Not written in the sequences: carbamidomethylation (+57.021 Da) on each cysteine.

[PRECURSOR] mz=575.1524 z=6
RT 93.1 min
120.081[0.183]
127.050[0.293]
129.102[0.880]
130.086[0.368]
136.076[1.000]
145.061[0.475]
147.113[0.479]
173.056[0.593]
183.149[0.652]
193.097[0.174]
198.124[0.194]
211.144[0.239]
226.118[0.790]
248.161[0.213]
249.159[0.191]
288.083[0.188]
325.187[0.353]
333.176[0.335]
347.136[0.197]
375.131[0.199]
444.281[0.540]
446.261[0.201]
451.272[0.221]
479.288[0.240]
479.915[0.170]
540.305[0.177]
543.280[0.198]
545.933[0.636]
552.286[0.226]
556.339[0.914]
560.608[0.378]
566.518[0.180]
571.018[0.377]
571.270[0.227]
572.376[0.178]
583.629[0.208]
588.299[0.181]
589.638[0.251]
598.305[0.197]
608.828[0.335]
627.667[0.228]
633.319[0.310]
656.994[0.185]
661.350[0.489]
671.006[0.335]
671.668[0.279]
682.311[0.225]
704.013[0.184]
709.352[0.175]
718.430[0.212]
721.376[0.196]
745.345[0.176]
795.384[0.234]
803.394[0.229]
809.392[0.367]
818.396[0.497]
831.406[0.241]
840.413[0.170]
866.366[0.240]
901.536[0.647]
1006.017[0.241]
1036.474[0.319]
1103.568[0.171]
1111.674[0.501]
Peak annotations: 147.113 y1, 248.161 y2, 444.281 y4, 572.376 y5, 901.536 y8, 451.272 y8^2, 1111.674 y10, 556.339 y10^2, 718.430 y13^2, 479.288 y13^3, 375.131 b3, 795.384 b7, 479.915 b12^3, 633.319 b16^3, 1006.017 b17^2, 671.006 b17^3, 129.102 y1-H2O, 130.086 y1-NH3, 347.136 a3, 325.187 int(PQV), 540.305 int(PITEV), 120.081 immonium F
Best match: MNELHGIPFIERPPHELPQVPITEVKPVTK [0.90]
PTMs: none | Theoretical neutral mass: 3444.8592 Da | Intensity explained: 37% | Backbone bonds with an ion: 11 of 29 | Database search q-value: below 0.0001 | Protein: Titin homolog (LOC113500926, A0A7E5WB68) | Location: 1232-1261 | Residues whose order the peaks leave open: M1-E3, L4-I7, P8-R12, P13-E16, P18-V20, P21-I22, T23-V25, P27-V28

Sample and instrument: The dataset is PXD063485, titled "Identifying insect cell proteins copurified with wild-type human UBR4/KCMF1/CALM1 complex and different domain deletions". The sample analysed here came from Trichoplusia ni. The protease used was trypsin. Acquisition: HCD on Orbitrap Exploris 480.